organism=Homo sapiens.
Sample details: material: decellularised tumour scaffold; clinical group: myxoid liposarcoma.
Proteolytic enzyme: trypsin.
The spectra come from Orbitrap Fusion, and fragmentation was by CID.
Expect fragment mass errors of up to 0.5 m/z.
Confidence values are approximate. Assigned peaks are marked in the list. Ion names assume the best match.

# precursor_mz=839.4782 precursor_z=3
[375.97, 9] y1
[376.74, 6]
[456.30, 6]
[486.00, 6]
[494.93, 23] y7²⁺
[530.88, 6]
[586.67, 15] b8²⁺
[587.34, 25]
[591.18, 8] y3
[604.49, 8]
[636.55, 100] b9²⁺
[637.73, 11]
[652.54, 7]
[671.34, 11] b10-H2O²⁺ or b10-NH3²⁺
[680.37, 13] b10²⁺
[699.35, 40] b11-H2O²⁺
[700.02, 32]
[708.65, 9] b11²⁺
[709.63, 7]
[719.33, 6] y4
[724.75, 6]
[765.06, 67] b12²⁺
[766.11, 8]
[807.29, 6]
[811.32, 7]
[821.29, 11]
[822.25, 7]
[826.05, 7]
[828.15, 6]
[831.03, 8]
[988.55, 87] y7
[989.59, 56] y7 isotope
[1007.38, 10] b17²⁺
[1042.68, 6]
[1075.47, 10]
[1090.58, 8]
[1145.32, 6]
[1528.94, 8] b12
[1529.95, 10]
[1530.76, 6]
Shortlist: {"[TMT6plex]-VQLNLM[Oxidation]DLVSGIPATQSQK[TMT6plex]": "60%"}
Neutral mass: 2515.413 Da